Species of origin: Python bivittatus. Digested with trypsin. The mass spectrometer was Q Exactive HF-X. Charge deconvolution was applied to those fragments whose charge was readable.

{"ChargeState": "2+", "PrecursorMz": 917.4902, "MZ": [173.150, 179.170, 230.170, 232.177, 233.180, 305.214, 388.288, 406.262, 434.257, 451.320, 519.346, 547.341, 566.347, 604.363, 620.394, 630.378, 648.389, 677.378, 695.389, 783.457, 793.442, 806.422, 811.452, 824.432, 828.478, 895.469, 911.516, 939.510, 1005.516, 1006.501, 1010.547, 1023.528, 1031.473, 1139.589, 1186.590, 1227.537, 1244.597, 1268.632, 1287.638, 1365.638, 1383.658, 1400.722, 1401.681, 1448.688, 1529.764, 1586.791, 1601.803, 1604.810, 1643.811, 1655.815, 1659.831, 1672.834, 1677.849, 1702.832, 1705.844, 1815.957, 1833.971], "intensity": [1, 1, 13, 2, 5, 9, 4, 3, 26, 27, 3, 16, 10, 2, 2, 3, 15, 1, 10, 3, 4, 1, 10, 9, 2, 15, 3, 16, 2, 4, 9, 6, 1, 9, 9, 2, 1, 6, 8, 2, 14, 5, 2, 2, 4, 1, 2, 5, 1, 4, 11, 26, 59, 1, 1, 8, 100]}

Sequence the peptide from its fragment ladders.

The precursor m/z of 917.4902 at charge 2+ translates to a neutral mass of 1832.966 Da.

Stepping through the y ions from the C-terminus, beginning from water plus a proton (19.018):
y1 451.320: +432.302 = K(+304.21)
y2 566.347: +115.027 = D
y3 695.389: +129.042 = E
y4 824.432: +129.043 = E
y5 895.469: +71.037 = A
y6 1023.528: +128.059 = Q
y7 1186.590: +163.062 = Y
y8 1287.638: +101.048 = T
y9 1400.722: +113.084 = L/I
Final y -> MH+: 433.25 = E with the terminal +304.21

b series, reading in from the N-terminus, initial value a proton (1.007):
b1 434.257: +433.250 = E with the terminal +304.21
b2 547.341: +113.084 = L/I
b3 648.389: +101.048 = T
b4 811.452: +163.063 = Y
b5 939.510: +128.058 = Q
b6 1010.547: +71.037 = A
b7 1139.589: +129.042 = E
b8 1268.632: +129.043 = E
b9 1383.658: +115.026 = D
End of the b ladder to MH+ - H2O: 432.30 = K(+304.21)

Answer: the peptide is (tmtpro)-ELTYQAEEDK(tmtpro), with calculated mass 1832.965 Da. The ladders do not distinguish L from I.

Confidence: very strong
Ions assigned: 305.214 [whole tag], 406.262 [a1], 434.257 [b1], 451.320 [y1], 519.346 [a2], 547.341 [b2], 566.347 [y2], 620.394 [a3], 630.378 [b3-H2O], 648.389 [b3], 677.378 [y3-H2O], 695.389 [y3], 783.457 [a4], 793.442 [b4-H2O], 806.422 [y4-H2O], 811.452 [b4], 824.432 [y4], 895.469 [y5], 911.516 [a5], 939.510 [b5], 1005.516 [y6-H2O], 1006.501 [y6-NH3], 1010.547 [b6], 1023.528 [y6], 1139.589 [b7], 1186.590 [y7], 1268.632 [b8], 1287.638 [y8], 1365.638 [b9-H2O], 1383.658 [b9], 1400.722 [y9], 1833.971 [p]